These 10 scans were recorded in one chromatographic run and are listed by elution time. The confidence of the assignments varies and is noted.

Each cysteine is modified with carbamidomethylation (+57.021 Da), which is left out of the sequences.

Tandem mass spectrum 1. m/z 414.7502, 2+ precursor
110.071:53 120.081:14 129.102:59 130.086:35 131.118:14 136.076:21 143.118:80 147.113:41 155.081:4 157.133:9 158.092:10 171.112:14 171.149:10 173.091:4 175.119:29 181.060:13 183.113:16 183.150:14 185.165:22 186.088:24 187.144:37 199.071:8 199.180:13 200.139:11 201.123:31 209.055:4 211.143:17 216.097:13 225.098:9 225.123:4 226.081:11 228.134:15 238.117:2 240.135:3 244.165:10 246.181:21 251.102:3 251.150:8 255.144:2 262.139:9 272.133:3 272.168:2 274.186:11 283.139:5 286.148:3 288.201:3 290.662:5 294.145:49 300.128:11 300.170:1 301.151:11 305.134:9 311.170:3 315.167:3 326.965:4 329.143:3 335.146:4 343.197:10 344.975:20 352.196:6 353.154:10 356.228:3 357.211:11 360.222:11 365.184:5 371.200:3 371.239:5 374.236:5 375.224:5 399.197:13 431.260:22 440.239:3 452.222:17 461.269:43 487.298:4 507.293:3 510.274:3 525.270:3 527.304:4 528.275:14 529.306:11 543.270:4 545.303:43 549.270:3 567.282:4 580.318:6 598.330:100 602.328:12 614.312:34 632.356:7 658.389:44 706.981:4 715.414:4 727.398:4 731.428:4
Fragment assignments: y_1 147.113, y_2 246.181, y_3 360.222, y_4 431.260, y_5 545.303, y_6 658.389, b_2 171.112, y_1-H2O 129.102, y_1-NH3 130.086, y_3-NH3 343.197, y_5-NH3 528.275, a_2 143.118, NAN internal 300.128, NANV internal 399.197
First choice: GLINANVK (confidence 98%)
Elemental formula: C36H65N11O11 | Precursor error: -0.8 ppm | Cleavages seen: 6 of 7 | Stretches of unproven order: G1-L2

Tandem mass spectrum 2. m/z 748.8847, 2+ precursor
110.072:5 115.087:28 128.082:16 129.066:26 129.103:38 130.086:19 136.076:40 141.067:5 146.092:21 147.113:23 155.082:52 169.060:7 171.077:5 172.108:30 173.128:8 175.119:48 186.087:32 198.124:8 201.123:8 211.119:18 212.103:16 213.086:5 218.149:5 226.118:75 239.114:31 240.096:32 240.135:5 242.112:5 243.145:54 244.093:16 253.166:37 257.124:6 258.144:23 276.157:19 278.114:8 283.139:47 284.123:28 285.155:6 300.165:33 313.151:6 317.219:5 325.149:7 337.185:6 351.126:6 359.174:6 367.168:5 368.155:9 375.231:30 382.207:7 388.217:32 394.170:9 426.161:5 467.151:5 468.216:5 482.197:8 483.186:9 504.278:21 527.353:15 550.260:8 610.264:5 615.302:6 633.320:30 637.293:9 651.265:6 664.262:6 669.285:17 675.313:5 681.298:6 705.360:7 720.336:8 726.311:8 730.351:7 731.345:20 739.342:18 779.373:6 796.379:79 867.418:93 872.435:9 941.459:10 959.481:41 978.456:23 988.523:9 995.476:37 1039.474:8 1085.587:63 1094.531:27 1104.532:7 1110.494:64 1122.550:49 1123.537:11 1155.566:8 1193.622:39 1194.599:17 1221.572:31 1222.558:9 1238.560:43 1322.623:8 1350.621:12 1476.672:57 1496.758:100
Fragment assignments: y_1 147.113, y_2 276.157, y_3 375.231, y_9 1039.474, y_12++ 705.360, b_2 201.123, b_8 872.435, b_9 959.481, b_10 1122.550, y_1-H2O 129.103, y_1-NH3 130.086, y_2-H2O 258.144, b_9-H2O 941.459, b_10-H2O 1104.532, a_2 173.128, precursor 1496.758, imm. Y 136.076
First choice: SLTRPSTESYVEK (confidence 90%)
Elemental formula: C64H105N17O24 | Precursor error: +2.0 ppm | Cleavages seen: 8 of 12 | Stretches of unproven order: T3-R4, P5-E8
Probable co-eluting peptide: QQQDQAYEESLR, charge 2, m/z 747.85; its peaks: y_1 175.119, b_2 257.124, y_4 504.278, y_5 633.320, y_6 796.379, y_7 867.418, y_8 995.476, y_10 1238.560

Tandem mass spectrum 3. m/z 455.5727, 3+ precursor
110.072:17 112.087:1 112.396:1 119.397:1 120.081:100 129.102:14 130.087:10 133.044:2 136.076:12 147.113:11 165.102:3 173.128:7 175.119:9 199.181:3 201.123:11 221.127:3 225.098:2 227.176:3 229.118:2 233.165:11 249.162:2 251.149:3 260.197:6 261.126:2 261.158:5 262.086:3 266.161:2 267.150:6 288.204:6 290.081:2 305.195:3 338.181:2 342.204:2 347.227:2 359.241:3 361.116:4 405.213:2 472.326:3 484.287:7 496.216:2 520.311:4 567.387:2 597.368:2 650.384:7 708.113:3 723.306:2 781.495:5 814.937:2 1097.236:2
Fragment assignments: y_1 147.113, y_2 260.197, y_3 347.227, y_4 484.287, y_5 597.368, y_7 781.495, y_1-H2O 129.102, y_1-NH3 130.087, a_2 267.150, SL-CO internal 173.128, LL-CO internal 199.181, SL internal 201.123, HS internal 225.098, LL internal 227.176, LH internal 251.149, CE-CO internal 262.086, CE internal 290.081, LHS internal 338.181, CEA internal 361.116, imm. H 110.072, imm. F 120.081, imm. C(cam) 133.044
First choice: FFCEALLHSLK (confidence 95%)
Elemental formula: C64H97N15O16S | Precursor error: +0.3 ppm | Cleavages seen: 6 of 10 | Stretches of unproven order: F1-E4, A5-L6

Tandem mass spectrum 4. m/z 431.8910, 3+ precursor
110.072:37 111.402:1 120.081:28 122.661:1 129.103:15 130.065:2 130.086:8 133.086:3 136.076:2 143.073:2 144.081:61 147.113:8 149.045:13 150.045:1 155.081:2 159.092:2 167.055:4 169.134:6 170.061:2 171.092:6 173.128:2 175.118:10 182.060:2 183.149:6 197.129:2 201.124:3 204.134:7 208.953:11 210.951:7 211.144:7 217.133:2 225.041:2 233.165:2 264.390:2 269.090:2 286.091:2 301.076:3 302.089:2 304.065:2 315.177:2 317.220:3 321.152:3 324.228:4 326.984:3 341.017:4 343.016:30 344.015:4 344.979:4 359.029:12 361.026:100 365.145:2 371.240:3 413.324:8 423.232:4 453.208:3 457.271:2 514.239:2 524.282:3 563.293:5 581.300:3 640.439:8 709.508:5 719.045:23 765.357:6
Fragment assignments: y_1 175.118, y_3 423.232, y_4 524.282, y_5 581.300, b_4 453.208, y_5-H2O 563.293, a_2 201.124, imm. H 110.072, imm. F 120.081
First choice: DIHSFIGTFTR (confidence 55%); something unlisted (confidence 45%)

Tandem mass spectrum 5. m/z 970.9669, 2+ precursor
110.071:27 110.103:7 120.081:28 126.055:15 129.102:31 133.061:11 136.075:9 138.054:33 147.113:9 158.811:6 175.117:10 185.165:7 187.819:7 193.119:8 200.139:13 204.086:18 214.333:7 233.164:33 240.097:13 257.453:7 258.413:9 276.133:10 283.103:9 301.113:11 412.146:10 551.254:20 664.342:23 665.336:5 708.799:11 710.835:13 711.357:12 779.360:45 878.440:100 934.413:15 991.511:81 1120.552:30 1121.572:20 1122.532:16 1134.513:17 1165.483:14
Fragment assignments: no ion series assigned
First choice: not identified

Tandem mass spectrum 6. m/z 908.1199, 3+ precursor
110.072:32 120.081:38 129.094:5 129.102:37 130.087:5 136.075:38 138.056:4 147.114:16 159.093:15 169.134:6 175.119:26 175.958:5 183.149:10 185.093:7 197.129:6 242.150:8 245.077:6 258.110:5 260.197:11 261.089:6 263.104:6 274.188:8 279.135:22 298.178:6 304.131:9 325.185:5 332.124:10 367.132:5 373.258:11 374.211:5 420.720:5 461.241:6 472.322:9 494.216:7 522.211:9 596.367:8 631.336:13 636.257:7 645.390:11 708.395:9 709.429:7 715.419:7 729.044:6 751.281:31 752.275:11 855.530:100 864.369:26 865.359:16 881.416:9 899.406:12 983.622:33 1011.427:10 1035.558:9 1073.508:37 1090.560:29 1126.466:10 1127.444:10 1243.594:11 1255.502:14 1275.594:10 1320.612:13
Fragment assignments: no ion series assigned
First choice: no reliable match

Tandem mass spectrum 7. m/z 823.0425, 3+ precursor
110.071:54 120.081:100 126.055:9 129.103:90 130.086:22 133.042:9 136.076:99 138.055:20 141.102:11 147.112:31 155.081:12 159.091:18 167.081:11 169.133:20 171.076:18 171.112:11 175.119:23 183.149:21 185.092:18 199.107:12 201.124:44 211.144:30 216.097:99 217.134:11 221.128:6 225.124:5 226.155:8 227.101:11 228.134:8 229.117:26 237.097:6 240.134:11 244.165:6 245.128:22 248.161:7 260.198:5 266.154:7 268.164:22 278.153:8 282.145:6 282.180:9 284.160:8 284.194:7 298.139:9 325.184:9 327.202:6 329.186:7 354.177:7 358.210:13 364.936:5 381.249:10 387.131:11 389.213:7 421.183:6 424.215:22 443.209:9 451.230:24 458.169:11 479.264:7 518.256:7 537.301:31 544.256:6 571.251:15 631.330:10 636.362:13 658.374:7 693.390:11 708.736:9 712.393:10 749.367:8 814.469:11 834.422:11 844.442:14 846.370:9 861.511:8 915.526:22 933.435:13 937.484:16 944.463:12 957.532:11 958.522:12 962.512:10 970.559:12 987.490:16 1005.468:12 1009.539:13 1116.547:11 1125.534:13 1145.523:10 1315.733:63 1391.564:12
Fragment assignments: no ion series assigned
First choice: not identified

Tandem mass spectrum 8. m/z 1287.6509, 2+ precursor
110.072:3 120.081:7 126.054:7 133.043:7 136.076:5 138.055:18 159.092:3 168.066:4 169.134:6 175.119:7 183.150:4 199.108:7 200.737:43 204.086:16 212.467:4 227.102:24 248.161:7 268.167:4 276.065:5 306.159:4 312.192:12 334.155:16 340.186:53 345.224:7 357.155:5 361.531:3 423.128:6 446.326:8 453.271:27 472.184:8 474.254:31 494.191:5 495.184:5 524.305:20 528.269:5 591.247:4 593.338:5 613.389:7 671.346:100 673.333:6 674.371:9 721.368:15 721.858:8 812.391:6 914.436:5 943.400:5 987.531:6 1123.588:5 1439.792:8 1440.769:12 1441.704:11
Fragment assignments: no ion series assigned
First choice: no peptide assigned

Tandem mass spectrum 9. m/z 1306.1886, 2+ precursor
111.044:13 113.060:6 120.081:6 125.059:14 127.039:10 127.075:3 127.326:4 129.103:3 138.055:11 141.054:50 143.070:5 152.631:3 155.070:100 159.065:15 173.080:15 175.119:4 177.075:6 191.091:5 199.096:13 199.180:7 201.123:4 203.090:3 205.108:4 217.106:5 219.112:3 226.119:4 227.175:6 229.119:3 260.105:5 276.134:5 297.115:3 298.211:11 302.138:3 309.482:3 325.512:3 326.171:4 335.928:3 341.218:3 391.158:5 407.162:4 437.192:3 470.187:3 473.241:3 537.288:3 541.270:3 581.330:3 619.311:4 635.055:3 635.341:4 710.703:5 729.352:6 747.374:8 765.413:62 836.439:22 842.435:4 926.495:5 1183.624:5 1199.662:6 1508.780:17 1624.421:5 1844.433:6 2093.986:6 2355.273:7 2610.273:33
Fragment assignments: no ion series assigned
First choice: no confident match

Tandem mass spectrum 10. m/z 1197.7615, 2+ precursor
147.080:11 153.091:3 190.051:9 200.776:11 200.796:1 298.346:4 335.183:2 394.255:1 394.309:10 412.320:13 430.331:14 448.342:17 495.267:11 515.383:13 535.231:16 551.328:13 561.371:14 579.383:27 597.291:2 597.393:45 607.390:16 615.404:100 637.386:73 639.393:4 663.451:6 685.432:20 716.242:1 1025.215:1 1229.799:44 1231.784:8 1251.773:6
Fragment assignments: no ion series assigned
First choice: unidentified

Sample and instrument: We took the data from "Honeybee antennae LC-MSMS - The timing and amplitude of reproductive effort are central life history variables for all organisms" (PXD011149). Organism(s): Apis mellifera. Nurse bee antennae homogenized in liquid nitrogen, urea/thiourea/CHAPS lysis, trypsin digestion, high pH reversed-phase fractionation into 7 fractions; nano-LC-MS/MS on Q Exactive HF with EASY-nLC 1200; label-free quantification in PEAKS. Protein cleavage by trypsin.